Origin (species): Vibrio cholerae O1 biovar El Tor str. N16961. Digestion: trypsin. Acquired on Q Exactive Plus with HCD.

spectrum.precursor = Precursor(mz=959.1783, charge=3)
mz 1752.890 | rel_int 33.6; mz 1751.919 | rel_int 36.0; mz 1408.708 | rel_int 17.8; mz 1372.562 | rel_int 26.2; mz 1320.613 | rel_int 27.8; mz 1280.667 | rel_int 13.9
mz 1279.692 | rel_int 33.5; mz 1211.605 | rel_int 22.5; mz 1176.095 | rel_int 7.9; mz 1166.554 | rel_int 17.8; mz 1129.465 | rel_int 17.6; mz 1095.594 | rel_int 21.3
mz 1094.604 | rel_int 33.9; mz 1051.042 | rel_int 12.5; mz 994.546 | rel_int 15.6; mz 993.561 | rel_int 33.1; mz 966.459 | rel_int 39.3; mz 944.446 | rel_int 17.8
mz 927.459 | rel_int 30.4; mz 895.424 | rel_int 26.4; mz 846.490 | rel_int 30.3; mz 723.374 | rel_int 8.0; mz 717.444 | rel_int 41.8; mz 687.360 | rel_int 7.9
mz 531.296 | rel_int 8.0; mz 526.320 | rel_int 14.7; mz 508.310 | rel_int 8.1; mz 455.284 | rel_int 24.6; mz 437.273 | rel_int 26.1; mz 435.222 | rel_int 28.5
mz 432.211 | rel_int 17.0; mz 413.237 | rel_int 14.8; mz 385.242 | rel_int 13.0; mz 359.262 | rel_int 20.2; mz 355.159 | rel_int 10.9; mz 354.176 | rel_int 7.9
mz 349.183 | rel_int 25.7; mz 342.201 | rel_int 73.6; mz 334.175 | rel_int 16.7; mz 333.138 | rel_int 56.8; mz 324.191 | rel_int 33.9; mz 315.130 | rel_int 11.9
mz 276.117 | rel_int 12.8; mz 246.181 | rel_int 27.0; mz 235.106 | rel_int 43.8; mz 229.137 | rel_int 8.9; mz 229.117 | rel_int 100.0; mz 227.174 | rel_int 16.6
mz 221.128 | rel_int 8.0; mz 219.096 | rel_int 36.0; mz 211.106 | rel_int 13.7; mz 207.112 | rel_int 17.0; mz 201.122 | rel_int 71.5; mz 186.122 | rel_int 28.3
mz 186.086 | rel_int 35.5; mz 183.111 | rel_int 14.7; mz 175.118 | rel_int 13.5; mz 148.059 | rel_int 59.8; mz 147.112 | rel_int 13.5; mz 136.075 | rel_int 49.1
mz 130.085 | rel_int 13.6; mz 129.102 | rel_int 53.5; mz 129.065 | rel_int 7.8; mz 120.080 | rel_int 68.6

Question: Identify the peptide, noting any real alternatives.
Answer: EVLLASYYGKPFVEGQTFEGTTVIVK, 0.99

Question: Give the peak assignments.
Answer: imm. F (120.08); y(1)-H2O (129.10); y(1)-NH3 (130.09); imm. Y (136.08); y(1) (147.11); internal GQ (186.09); internal GK (186.12); a(2) (201.12); b(2)-H2O (211.11); internal LL (227.17); b(2) (229.12); y(2) (246.18); internal EGQ (315.13); b(3)-H2O (324.19); b(3) (342.20); internal YGK (349.18); y(3) (359.26); internal LLAS (385.24); internal LASY (435.22); b(4)-H2O (437.27); b(4) (455.28); b(5)-H2O (508.31); b(5) (526.32); y(7) (717.44); y(8) (846.49); y(9) (993.56); y(10) (1094.60); y(12) (1279.69); y(13) (1408.71); y(16) (1751.92)

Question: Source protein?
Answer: Aldehyde-alcohol dehydrogenase (VC_2033, Q9KQG5), residues 855 to 880.

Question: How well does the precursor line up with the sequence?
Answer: Theoretical m/z 959.1758; mass error +2.6 ppm.